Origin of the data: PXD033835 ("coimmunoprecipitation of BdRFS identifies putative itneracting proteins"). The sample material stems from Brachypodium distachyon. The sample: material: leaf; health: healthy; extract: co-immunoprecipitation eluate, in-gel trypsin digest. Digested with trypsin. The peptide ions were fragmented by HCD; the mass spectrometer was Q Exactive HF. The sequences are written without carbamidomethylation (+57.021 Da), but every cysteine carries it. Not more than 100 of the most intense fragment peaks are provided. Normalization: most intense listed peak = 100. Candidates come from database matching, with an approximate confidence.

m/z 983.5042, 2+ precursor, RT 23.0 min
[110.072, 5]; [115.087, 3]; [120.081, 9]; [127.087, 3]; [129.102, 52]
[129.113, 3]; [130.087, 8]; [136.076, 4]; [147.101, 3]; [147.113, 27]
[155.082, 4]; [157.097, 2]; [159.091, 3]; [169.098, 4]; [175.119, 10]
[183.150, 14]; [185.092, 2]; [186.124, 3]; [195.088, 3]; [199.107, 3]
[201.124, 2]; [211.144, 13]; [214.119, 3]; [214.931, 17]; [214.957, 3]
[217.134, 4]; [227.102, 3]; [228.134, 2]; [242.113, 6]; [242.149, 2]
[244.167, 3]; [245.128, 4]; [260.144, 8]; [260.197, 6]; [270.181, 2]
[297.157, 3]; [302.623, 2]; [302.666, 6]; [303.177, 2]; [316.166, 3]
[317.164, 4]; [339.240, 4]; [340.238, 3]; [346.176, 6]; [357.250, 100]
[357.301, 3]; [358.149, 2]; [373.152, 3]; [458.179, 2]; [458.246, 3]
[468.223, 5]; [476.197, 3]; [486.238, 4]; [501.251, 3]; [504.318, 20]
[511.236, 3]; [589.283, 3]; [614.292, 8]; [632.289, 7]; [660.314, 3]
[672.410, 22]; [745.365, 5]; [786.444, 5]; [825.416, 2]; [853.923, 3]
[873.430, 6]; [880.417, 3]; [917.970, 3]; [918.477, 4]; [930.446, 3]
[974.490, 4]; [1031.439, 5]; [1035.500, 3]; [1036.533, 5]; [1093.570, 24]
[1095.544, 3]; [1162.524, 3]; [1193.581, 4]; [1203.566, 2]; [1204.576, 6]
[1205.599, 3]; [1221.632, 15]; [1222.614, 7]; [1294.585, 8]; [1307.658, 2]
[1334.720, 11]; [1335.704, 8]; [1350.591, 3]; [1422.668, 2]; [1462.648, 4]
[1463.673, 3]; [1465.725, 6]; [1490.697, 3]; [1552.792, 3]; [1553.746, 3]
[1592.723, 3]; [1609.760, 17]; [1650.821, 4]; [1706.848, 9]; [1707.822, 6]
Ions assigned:
- 147.11: y1+ +K
- 260.20: y2+ +L
- 357.25: y3+ +P
- 504.32: y4+ +F
- 672.41: y6+ +PA
- 786.44: y7+ +N
- 1036.53: y9+ +SY
- 1093.57: y10+ +G
- 1221.63: y11+ +Q
- 1334.72: y12+ +L
- 1465.73: y13+ +M
- 1552.79: y14+ +S
- 825.42: y15++ +P
- 1706.85: y16+ +G
- 853.92: y16++
- 917.97: y17++ +K
- 260.14: b2+ +MK
- 317.16: b3+ +G
- 501.25: b5+ +PS
- 632.29: b6+ +M
- 745.37: b7+ +L
- 873.43: b8+ +Q
- 930.45: b9+ +G
- 1294.59: b12+ +SYN
- 1609.76: b15+ +PAF
- 129.10: y1-H2O+
- 130.09: y1-NH3+
- 339.24: y3-H2O+
- 1204.58: y11-NH3+
- 1162.52: b11-H2O+
- 1592.72: b15-NH3+
- 974.49: prec-H2O++
- 127.09: internal-GP-CO
- 155.08: internal-GP
- 157.10: internal-PS-CO
- 169.10: internal-PA
- 183.15: internal-PL-CO
- 185.09: internal-PS
- 186.12: internal-KG
- 211.14: internal-PL
- 217.13: internal-FP-CO
- 242.11: internal-GPS
- 242.15: internal-LQ
- 245.13: internal-FP
- 316.17: internal-PAF
- 373.15: internal-GPSM
- 614.29: internal-PSMLQG
- 120.08: F immonium
- 136.08: Y immonium
- 918.48: y17++ M+1
Assignment: MKGPSMLQGSYNPAFPLK
Conf.: 99%
Modified residues: none
Elemental formula: C89H140N22O24S2
Calculated mass: 1964.9852 Da
Precursor error: +4.4 ppm
Intensity explained: 72%
Cleavages seen: 15 of 17